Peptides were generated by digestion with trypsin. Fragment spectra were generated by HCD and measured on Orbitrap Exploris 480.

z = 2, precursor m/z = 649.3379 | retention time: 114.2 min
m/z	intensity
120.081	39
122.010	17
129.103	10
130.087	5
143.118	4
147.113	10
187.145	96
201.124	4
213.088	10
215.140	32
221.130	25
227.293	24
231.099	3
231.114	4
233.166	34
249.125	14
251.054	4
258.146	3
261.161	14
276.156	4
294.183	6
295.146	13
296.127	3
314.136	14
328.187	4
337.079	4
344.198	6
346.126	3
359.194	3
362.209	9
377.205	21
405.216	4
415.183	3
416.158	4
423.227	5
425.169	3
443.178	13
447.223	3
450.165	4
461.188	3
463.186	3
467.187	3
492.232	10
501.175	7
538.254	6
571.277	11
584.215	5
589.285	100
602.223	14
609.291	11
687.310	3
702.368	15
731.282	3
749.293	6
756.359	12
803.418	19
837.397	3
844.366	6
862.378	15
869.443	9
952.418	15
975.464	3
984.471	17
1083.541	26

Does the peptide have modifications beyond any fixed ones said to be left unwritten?
Modifications to report: none.

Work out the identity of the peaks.
147.113 -> y1+, 294.183 -> y2+, 423.227 -> y3+, 538.254 -> y4+, 609.291 -> y5+, 756.359 -> y6+, 869.443 -> y7+, 984.471 -> y8+, 1083.541 -> y9+, 215.140 -> b2+, 129.103 -> y1-H2O+, 130.087 -> y1-NH3+, 405.216 -> y3-H2O+, 187.145 -> a2+, 328.187 -> int. IVD, 447.223 -> int. DLFA, 463.186 -> int. FADE, 120.081 -> F immonium

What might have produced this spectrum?
TIVDLFADEFK
Reliability: 99%
Other contenders: none in contention

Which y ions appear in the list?
y1, y2, y3, y4, y5, y6, y7, y8 and y9.

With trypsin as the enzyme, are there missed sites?
Missed sites: 0.

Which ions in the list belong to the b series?
b2.

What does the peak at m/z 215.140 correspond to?
At m/z 215.140: b2+, corresponding to the first 2 residues (TI), charge 1+.